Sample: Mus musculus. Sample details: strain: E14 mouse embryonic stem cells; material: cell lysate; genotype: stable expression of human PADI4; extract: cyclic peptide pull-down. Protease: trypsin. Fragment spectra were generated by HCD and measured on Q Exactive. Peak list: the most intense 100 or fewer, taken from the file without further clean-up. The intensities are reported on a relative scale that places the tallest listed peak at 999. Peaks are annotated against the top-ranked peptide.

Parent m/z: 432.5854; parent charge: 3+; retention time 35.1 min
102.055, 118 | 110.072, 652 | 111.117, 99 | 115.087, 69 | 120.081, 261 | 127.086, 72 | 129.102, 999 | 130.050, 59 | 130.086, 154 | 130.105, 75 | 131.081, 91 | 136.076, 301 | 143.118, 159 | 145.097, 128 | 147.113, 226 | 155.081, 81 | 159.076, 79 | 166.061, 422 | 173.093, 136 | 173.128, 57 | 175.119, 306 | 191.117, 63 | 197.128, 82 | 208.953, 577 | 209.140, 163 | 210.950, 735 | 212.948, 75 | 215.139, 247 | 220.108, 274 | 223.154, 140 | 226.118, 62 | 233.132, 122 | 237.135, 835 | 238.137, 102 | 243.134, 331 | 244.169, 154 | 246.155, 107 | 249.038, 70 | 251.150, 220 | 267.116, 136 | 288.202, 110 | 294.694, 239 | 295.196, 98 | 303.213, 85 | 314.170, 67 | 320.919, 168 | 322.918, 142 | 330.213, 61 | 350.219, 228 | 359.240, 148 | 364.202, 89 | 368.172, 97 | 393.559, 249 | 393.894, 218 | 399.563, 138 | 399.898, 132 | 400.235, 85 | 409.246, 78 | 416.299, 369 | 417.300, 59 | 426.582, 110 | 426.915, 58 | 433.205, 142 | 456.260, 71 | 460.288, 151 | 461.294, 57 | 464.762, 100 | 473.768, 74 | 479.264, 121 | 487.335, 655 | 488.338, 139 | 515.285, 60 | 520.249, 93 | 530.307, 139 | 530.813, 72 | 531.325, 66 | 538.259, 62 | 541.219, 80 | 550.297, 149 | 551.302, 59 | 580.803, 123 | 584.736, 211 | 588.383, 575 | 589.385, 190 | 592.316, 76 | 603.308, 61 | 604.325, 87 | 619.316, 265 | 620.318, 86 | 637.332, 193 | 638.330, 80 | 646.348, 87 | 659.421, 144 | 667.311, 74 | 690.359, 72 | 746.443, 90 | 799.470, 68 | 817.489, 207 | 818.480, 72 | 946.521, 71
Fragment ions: y1 147.11; y2 303.21; y3 416.30; y4 487.34; y4^2 244.17; y5 588.38; y5^2 294.69; y6 659.42; y6^2 330.21; y7 746.44; y8 817.49; y8^2 409.25; y9 946.52; y9^2 473.77; y10^2 530.31; y11^3 399.56; b2 237.14; b3 350.22; b4 479.26; b5 550.30; b6 637.33; y1-H2O 129.10; y1-NH3 130.09; y8-H2O 799.47; y9-H2O^2 464.76; b6-H2O 619.32; b7-H2O 690.36; a2 209.14; parent-H2O^3 426.58; int LEA 314.17; immonium E 102.06; immonium H 110.07; y1-H2O iso1 130.11; b2 iso1 238.14; y5^2 iso1 295.20; y11^3 iso1 399.90; y11^3 iso2 400.24; y3 iso1 417.30; parent-H2O^3 iso1 426.92; y4 iso1 488.34; y10^2 iso1 530.81; b5 iso1 551.30; y5 iso1 589.39; b6-H2O iso1 620.32; b6 iso1 638.33
Candidate peptides:
1) VHLEASATALRK - 99%
PTMs: none
Molecular formula: C56H98N18O17
Error: -1.1 ppm
Intensity explained: 51%
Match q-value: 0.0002
From protein: Midasin (Mdn1, A2ANY6)
Protein positions: 2550-2561
Measured neutral mass: 1294.734 Da